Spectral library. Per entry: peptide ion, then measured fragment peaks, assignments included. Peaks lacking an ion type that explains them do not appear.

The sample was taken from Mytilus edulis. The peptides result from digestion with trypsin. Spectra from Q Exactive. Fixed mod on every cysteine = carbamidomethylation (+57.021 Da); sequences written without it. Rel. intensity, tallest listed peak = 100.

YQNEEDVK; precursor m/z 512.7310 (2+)
136.075 : 100 [immonium Y]
246.180 : 21 [y(2)]
733.333 : 19 [y(6)]
147.112 : 16 [y(1)]
129.102 : 13 [y(1)-H2O]
844.363 : 10 [y(7)-NH3]
84.081 : 10 [immonium K-NH3]
488.160 : 8 [internal NEED]
130.086 : 8 [y(1)-NH3]
292.128 : 7 [b(2)]
244.092 : 7 [internal NE]
361.206 : 6 [y(3)]
72.081 : 5 [immonium V]
275.101 : 5 [b(2)-NH3]
490.247 : 4 [y(4)]
84.044 : 4 [immonium E-H2O]
619.293 : 4 [y(5)]
716.302 : 3 [y(6)-NH3]
861.391 : 3 [y(7)]
356.106 : 3 [internal EED-H2O]
226.080 : 2 [internal NE-H2O]
355.122 : 2 [internal NEE-H2O]
102.055 : 2 [immonium E]
373.132 : 2 [internal NEE]
422.194 : 2 [y(7)-H2O²⁺]
101.071 : 2 [immonium Q]
472.240 : 2 [y(4)-H2O]
216.097 : 2 [internal NE-CO]
843.374 : 2 [y(7)-H2O]
228.170 : 2 [y(2)-H2O]
374.120 : 1 [internal EED]
243.108 : 1 [internal QN]
601.283 : 1 [y(5)-H2O]
87.055 : 1 [immonium N]
245.075 : 1 [internal ED]
Confidence in the match: 99%